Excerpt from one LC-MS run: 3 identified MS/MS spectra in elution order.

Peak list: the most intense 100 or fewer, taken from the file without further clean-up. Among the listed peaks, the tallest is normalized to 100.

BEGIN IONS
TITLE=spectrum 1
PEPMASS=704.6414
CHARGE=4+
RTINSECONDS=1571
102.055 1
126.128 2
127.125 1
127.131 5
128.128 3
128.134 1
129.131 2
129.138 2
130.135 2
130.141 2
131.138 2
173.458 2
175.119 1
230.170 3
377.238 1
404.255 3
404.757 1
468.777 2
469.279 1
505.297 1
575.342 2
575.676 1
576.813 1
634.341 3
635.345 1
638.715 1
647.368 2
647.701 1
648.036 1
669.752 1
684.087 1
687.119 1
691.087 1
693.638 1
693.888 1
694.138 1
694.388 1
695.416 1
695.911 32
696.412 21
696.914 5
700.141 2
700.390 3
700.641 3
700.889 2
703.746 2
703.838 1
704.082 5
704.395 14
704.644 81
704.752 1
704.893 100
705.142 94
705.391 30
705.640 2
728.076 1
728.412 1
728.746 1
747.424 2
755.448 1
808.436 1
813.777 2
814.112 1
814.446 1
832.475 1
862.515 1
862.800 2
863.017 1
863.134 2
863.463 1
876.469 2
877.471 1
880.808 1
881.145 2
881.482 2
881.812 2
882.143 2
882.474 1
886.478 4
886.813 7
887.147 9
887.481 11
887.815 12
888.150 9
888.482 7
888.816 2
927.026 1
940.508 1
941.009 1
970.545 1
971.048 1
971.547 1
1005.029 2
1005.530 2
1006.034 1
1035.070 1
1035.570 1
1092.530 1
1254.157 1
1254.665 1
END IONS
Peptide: [+229.1629]-FQELESETLK[+229.1629]SEEFQK[+229.1629]R, confident, 99%
Chemical formula: C117[13C]12H206N27[15N]3O39 | Species: Homo sapiens
Peak labels: 175.119 y1 +R, 404.255 y4 2+ +FQK[+229.1629], 468.777 y5 2+ +E, 576.813 y7 2+ +SE, 755.448 y8 2+ +K[+229.1629], 862.515 y10 2+ +TL, 575.342 y10 3+, 927.026 y11 2+ +E, 970.545 y12 2+ +S, 647.368 y12 3+, 1035.070 y13 2+ +E, 728.076 y14 3+ +L, 813.777 y16 3+ +QE, 377.238 b1 +[+229.1629]-F, 505.297 b2 +Q, 634.341 b3 +E, 747.424 b4 +L, 876.469 b5 +E, 832.475 b10 2+, 940.508 b12 2+ +SE, 1005.029 b13 2+ +E, 881.145 b16 3+ +FQK[+229.1629], 700.141 prec-H2O 4+, 700.390 prec-NH3 4+, 704.644 prec 4+, 102.055 imm E, 230.170 cleaved tag, 126.128 tag reporter, 127.125 tag reporter, 127.131 tag reporter, 128.128 tag reporter, 128.134 tag reporter, 129.131 tag reporter, 129.138 tag reporter, 130.135 tag reporter, 130.141 tag reporter, 131.138 tag reporter, 404.757 y4 2+ isotope, 469.279 y5 2+ isotope, 575.676 y10 3+ isotope, 635.345 b3 isotope, 647.701 y12 3+ isotope, 648.036 y12 3+ 2nd isotope, 700.641 prec-NH3 4+ isotope, 700.889 prec-NH3 4+ 2nd isotope, 704.893 prec 4+ isotope, 705.142 prec 4+ 2nd isotope, 705.391 prec 4+ 3rd isotope, 728.412 y14 3+ isotope, 728.746 y14 3+ 2nd isotope, 814.112 y16 3+ isotope, 814.446 y16 3+ 2nd isotope, 863.017 y10 2+ isotope, 877.471 b5 isotope, 881.482 b16 3+ isotope, 881.812 b16 3+ 2nd isotope, 882.143 b16 3+ 3rd isotope, 941.009 b12 2+ isotope, 971.048 y12 2+ isotope, 971.547 y12 2+ 2nd isotope, 1005.530 b13 2+ isotope, 1006.034 b13 2+ 2nd isotope, 1035.570 y13 2+ isotope

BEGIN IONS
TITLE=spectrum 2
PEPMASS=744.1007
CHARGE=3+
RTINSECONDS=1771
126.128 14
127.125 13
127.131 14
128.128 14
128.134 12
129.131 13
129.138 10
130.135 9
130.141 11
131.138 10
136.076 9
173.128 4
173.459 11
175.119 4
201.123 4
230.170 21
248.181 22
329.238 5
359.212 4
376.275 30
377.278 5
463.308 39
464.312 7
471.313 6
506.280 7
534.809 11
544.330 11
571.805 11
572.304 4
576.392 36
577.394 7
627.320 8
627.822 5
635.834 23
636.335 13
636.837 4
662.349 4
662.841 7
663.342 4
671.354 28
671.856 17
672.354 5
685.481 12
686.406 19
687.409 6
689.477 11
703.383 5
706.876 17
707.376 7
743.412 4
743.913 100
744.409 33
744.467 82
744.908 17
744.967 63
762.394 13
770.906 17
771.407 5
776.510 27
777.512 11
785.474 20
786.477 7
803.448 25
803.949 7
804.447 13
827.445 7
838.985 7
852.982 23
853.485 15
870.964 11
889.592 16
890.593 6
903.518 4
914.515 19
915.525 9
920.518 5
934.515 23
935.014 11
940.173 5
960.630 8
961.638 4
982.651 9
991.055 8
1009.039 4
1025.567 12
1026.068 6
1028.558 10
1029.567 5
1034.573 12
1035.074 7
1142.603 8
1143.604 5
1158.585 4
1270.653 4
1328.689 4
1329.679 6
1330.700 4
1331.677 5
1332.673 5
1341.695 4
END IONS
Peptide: [+229.1629]-LQSQVENNQALSLLSK[+229.1629], confident, 99%
Chemical formula: C91[13C]8H170N24[15N]2O31
Peak labels: 376.275 y1 +K[+229.1629], 463.308 y2 +S, 576.392 y3 +L, 689.477 y4 +L, 776.510 y5 +S, 889.592 y6 +L, 960.630 y7 +A, 471.313 b2 +[+229.1629]-LQ, 686.406 b4 +SQ, 785.474 b5 +V, 914.515 b6 +E, 1028.558 b7 +N, 1142.603 b8 +N, 1270.653 b9 +Q, 1341.695 b10 +A, 230.170 cleaved tag, 126.128 tag reporter, 127.125 tag reporter, 127.131 tag reporter, 128.128 tag reporter, 128.134 tag reporter, 129.131 tag reporter, 129.138 tag reporter, 130.135 tag reporter, 130.141 tag reporter, 131.138 tag reporter, 377.278 y1 isotope, 464.312 y2 isotope, 577.394 y3 isotope, 687.409 b4 isotope, 777.512 y5 isotope, 786.477 b5 isotope, 890.593 y6 isotope, 915.525 b6 isotope, 961.638 y7 isotope, 1029.567 b7 isotope, 1143.604 b8 isotope

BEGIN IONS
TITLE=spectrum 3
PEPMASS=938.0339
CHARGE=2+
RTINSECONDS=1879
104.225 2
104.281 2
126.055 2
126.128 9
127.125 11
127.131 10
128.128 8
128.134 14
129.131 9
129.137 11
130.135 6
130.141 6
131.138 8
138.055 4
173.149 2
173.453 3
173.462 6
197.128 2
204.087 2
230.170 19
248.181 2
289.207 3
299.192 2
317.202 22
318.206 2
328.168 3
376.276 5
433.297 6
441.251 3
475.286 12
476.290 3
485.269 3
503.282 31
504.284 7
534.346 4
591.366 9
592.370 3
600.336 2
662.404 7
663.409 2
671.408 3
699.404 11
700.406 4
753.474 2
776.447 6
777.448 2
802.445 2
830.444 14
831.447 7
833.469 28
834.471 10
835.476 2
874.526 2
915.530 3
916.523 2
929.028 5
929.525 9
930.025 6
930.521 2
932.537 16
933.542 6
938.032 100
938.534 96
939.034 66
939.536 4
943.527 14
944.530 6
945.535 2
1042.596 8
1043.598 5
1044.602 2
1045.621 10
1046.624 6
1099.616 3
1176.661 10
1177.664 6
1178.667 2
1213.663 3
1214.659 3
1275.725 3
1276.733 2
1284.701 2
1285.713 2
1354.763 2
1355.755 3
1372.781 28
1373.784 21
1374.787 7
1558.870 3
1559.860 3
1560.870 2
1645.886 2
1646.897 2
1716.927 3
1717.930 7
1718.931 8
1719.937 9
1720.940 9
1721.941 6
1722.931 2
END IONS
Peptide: [+229.1629]-SWPVMLVGNAGTGK[+229.1629], confident, 99%
Chemical formula: C79[13C]8H141N19[15N]2O22S | Species: Homo sapiens
Peak labels: 376.276 y1 +K[+229.1629], 433.297 y2 +G, 534.346 y3 +T, 591.366 y4 +G, 662.404 y5 +A, 776.447 y6 +N, 833.469 y7 +G, 932.537 y8 +V, 1045.621 y9 +L, 1176.661 y10 +M, 1275.725 y11 +V, 1372.781 y12 +P, 1558.870 y13 +W, 317.202 b1 +[+229.1629]-S, 503.282 b2 +W, 600.336 b3 +P, 699.404 b4 +V, 830.444 b5 +M, 943.527 b6 +L, 1042.596 b7 +V, 1099.616 b8 +G, 1213.663 b9 +N, 1284.701 b10 +A, 1354.763 y12-H2O, 1355.755 y12-NH3, 485.269 b2-H2O, 289.207 a1, 475.286 a2, 671.408 a4, 802.445 a5, 915.530 a6, 929.028 prec-H2O 2+, 929.525 prec-NH3 2+, 938.032 prec 2+, 197.128 int. PV, 328.168 int. PVM, 441.251 int. PVML, 230.170 cleaved tag, 126.128 tag reporter, 127.125 tag reporter, 127.131 tag reporter, 128.128 tag reporter, 128.134 tag reporter, 129.131 tag reporter, 129.137 tag reporter, 130.135 tag reporter, 130.141 tag reporter, 131.138 tag reporter, 318.206 b1 isotope, 476.290 a2 isotope, 504.284 b2 isotope, 592.370 y4 isotope, 663.409 y5 isotope, 700.406 b4 isotope, 777.448 y6 isotope, 831.447 b5 isotope, 834.471 y7 isotope, 835.476 y7 2nd isotope, 930.025 prec-NH3 2+ isotope, 930.521 prec-NH3 2+ 2nd isotope, 933.542 y8 isotope, 938.534 prec 2+ isotope, 939.034 prec 2+ 2nd isotope, 939.536 prec 2+ 3rd isotope, 944.530 b6 isotope, 945.535 b6 2nd isotope, 1043.598 b7 isotope, 1044.602 b7 2nd isotope, 1046.624 y9 isotope, 1177.664 y10 isotope, 1178.667 y10 2nd isotope, 1214.659 b9 isotope, 1276.733 y11 isotope, 1285.713 b10 isotope, 1373.784 y12 isotope, 1374.787 y12 2nd isotope

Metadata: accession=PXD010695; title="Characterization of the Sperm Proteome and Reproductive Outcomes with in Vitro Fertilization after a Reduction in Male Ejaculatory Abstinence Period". The sample under study is from Homo sapiens. Protease: trypsin. Peptides were fragmented with HCD and the spectra were recorded on Orbitrap Fusion.